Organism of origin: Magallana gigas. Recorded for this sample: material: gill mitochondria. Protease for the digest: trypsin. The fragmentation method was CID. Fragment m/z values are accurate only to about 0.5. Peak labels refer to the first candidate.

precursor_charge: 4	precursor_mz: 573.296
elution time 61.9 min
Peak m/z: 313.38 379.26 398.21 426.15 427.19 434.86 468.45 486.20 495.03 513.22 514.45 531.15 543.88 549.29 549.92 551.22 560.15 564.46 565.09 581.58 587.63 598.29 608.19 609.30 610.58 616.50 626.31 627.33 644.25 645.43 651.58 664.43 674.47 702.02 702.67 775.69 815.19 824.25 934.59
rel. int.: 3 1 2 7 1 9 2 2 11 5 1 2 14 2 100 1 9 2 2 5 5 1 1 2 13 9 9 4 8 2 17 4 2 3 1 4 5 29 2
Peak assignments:
mz,ion
651.58,y11^2+
434.86,y11^3+
702.02,y12^2+ +T
468.45,y12^3+
775.69,y13^2+ +F
824.25,y14^2+ +P
549.92,y14^3+
616.50,y16^3+ +SI
644.25,b6
543.88,b10^2+
610.58,y16-H2O^3+
426.15,b4-H2O
513.22,b5-H2O
626.31,b6-H2O
427.19,b4-H2O isotope
645.43,b6 isotope
Best match: ESNLSIPFTPEDIADETKRK [fairly high, 90%]
PTMs: none; Molecular formula: C99H160N26O36; Bonds covered: 6 of 19; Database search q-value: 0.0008; Precursor neutral mass: 2289.155 Da